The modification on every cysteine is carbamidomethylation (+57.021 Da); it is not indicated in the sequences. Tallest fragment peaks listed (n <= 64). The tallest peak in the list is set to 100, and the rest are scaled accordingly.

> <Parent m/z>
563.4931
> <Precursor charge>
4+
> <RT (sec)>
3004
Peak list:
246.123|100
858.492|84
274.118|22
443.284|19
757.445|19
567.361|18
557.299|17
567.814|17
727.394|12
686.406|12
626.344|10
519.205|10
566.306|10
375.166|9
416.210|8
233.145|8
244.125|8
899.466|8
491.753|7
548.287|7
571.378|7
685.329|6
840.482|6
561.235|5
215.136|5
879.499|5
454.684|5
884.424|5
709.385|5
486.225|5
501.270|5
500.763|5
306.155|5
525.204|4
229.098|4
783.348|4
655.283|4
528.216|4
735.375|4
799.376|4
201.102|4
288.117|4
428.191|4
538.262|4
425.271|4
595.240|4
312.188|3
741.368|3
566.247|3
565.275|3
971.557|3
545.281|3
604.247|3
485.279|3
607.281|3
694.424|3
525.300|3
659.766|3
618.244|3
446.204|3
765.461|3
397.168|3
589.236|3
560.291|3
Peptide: HQFDHQDEWTQSFDM(ox)RK (90%)
Molecular formula: C97H135N29O32S | Monoisotopic mass: 2249.9549 Da | Intensity explained: 6% | Cleavages seen: 6 of 16 | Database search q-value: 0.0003 | Protein's organism: Pseudomonas phage | Observed mass: 2249.943 Da
Interpreted peaks: 397.168 (b6++), 454.684 (b7++), 519.205 (b8++), 528.216 (b4), 565.275 (y4), 735.375 (y6-CH4SO), 799.376 (y6)

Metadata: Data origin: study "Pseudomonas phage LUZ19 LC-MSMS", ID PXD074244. In terms of species, the sample is from Pseudomonas phage LUZ19. The protease here was trypsin. The mass spectrometer was impact II.